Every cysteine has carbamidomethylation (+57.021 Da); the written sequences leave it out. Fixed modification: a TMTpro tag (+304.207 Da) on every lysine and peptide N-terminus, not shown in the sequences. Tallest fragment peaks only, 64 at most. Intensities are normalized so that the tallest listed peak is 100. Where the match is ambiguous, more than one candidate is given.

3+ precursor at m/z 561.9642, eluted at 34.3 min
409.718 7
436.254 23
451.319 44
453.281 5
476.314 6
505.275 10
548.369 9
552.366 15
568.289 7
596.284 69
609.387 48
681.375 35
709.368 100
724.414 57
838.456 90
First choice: MCIHNDGTK
Reliability: firm
Modifications: only the fixed ones | Molecular formula: C58[13C]14H120N16[15N]4O21S2 | Theoretical neutral mass: 1682.8729 Da | Precursor mass error: -1.3 ppm | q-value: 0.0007 | Observed mass: 1682.871 Da
Identified fragments: [(436.254, "b1"), (451.319, "y1"), (552.366, "y2"), (568.289, "a2"), (596.284, "b2"), (609.387, "y3"), (681.375, "a3"), (709.368, "b3"), (724.414, "y4"), (838.456, "y5")]

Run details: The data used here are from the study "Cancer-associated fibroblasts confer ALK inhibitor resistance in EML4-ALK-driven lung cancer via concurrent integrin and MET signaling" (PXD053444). Sample species: Homo sapiens. Experimental condition: run type: fraction series; extract: whole proteome (no phospho-enrichment); tmt channels: vehicle (DMSO) or ALK inhibitor (AL1), monoculture or coculture with fibroblasts, 4 replicates each; fraction: 17. Proteins were subjected to digestion with trypsin. Mass spectrometer used: Q Exactive.